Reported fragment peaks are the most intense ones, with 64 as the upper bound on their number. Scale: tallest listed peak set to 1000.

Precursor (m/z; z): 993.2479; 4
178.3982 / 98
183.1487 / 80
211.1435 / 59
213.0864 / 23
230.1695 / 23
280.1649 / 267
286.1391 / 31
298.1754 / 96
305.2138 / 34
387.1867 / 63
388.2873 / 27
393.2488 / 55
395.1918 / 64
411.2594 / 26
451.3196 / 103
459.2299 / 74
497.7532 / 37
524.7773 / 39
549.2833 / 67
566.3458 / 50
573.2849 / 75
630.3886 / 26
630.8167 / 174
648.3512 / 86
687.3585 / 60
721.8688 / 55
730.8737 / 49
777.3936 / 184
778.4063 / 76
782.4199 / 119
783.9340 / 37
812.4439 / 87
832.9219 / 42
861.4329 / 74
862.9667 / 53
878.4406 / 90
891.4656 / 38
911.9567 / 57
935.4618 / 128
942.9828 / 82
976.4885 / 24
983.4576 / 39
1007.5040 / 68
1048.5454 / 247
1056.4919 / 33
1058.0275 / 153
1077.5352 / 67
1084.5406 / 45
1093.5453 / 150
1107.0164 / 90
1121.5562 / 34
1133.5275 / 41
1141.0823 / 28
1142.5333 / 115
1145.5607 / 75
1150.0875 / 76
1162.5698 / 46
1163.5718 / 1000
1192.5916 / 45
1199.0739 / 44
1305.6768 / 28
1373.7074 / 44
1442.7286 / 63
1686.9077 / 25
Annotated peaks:
451.3196  y1
566.3458  y2
782.4199  y4
497.7532  y6++
832.9219  y9++
861.4329  y10++
911.9567  y11++
1056.4919  y13++
1107.0164  y14++
1142.5333  y15++
1199.0739  y16++
549.2833  b2
648.3512  b3
777.3936  b4
878.4406  b5
935.4618  b6
1048.5454  b7
1163.5718  b8
1373.7074  b10
1686.9077  b13
976.4885  y6-H2O
1077.5352  y7-H3PO4
783.9340  y9-H3PO4++
812.4439  y10-H3PO4++
862.9667  y11-H3PO4++
942.9828  y12-H3PO4++
983.4576  y12-NH3++
1007.5040  y13-H3PO4++
1058.0275  y14-H3PO4++
1093.5453  y15-H3PO4++
1133.5275  y15-H2O++
1150.0875  y16-H3PO4++
1145.5607  b8-H2O
1442.7286  b11-H2O
183.1487  internal-PL-CO
211.1435  internal-PL
213.0864  internal-DP
280.1649  internal-PLS-H2O
286.1391  internal-GLD
298.1754  internal-PLS
387.1867  internal-VETG
411.2594  internal-PLSL
305.2138  whole tag
Match: [TMTpro]-EDVETGLDPLSLLATEC[Carbamidomethyl]TGGK[TMTpro]T[Phospho]PDSEDK[TMTpro] 0.98
PTMs: a TMTpro tag on the N-terminus, carbamidomethylation on C17, a TMTpro tag on K21, phosphorylation on T22 and a TMTpro tag on K28; Chemical formula: C147[13C]21H277N34[15N]6O64PS; Backbone bonds with an ion: 19 of 27; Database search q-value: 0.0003; Source protein: DENN domain-containing protein 4C (DENND4C, Q5VZ89); Location: 1195-1222; Observed mass: 3968.962 Da

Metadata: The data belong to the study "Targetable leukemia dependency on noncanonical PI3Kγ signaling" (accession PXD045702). This sample is of Homo sapiens origin. Experimental condition: extract: phosphopeptide enrichment (Fe-NTA). The proteins underwent trypsin digestion. Fragmentation was carried out by HCD, with Orbitrap Fusion Lumos as the instrument.